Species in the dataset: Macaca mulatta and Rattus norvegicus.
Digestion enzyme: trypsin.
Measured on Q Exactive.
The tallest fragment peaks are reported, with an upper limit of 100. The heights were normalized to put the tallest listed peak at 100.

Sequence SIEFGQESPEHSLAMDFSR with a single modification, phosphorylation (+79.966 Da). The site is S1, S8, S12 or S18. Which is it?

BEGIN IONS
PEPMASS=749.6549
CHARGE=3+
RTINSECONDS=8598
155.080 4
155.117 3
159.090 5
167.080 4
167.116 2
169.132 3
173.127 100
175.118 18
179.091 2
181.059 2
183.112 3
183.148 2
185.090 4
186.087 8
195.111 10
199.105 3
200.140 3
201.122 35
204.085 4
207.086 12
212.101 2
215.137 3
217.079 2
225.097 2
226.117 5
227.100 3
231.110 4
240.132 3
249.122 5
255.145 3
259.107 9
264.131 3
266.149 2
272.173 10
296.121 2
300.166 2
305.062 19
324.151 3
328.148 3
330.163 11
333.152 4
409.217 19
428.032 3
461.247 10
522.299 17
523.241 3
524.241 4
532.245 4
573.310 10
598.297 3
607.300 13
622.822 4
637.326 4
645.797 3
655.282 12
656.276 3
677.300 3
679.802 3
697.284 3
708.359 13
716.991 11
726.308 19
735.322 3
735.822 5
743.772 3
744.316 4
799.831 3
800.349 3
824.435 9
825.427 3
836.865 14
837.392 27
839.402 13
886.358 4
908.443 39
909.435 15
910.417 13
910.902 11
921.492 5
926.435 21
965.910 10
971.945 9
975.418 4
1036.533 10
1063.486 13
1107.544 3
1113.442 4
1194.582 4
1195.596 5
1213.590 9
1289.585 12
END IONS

SIEFGQES(+79.97)PEHSLAMDFSR, modified at S8. Judged by y8 at 926.435, y9 at 1063.486 and y11 at 1289.585, the fit is to S8 and not to S12. b2 at 201.122 and b3 at 330.163 can be explained by S8 but not by S1. y3 at 409.217, y8 at 926.435 and y9 at 1063.486 will fit S8 but will not fit S18.

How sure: 99%
Peak assignments:
- 173.127: a2
- 175.118: y1
- 183.112: b2-H2O
- 186.087: internal GQ
- 199.105: internal PE-CO
- 201.122: b2
- 207.086: internal HS-H2O
- 225.097: internal HS
- 227.100: internal PE
- 328.148: y5 2+
- 330.163: b3
- 333.152: internal FGQ
- 409.217: y3
- 523.241: y9-H2O 2+
- 524.241: y4
- 532.245: y9 2+
- 655.282: y5
- 679.802: y12-H3PO4 2+
- 716.991: precursor-H3PO4 3+
- 836.865: y15-H3PO4 2+
- 839.402: y7
- 926.435: y8
- 1063.486: y9
- 1289.585: y11